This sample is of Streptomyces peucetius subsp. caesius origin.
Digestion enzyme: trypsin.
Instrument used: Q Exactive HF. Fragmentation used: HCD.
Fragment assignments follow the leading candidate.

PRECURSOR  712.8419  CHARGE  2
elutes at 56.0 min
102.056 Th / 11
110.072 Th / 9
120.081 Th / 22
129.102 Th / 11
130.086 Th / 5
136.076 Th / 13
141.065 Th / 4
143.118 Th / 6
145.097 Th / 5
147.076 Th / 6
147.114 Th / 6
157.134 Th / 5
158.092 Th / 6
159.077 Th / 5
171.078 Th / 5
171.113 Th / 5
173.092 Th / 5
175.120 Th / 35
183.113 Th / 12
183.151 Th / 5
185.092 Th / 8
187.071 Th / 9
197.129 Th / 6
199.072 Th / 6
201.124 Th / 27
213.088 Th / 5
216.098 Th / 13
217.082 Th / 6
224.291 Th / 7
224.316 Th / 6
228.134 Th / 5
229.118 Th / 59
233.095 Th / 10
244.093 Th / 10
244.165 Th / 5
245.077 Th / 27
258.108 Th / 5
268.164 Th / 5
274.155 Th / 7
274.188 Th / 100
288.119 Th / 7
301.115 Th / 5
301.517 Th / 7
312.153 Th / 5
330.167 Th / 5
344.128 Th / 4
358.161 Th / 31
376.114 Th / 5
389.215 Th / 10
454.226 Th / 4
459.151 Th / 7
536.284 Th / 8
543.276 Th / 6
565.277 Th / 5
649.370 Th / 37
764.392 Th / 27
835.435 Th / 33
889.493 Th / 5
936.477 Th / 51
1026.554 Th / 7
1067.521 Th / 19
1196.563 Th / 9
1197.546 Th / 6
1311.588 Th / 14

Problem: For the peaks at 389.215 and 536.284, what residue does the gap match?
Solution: The gap comes to 147.069. The residue that fits is phenylalanine (F), residue mass 147.068.

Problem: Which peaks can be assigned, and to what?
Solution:
102.056: immonium E
120.081: immonium F
145.097: internal-TA-CO
158.092: y1-NH3
159.077: internal-AD-CO
173.092: internal-TA
175.120: y1
187.071: internal-AD
201.124: a2
217.082: internal-DE-CO
229.118: b2
233.095: internal-MT
245.077: internal-DE
274.188: y2
288.119: internal-TAD
330.167: a3
358.161: b3
389.215: y3
536.284: y4
649.370: y5
764.392: y6
835.435: y7
936.477: y8
1067.521: y9
1196.563: y10
1311.588: y11

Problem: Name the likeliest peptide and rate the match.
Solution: IDEMTADLFDVR [firm]

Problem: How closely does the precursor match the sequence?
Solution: The computed m/z is 712.8399; the error is therefore +2.7 ppm.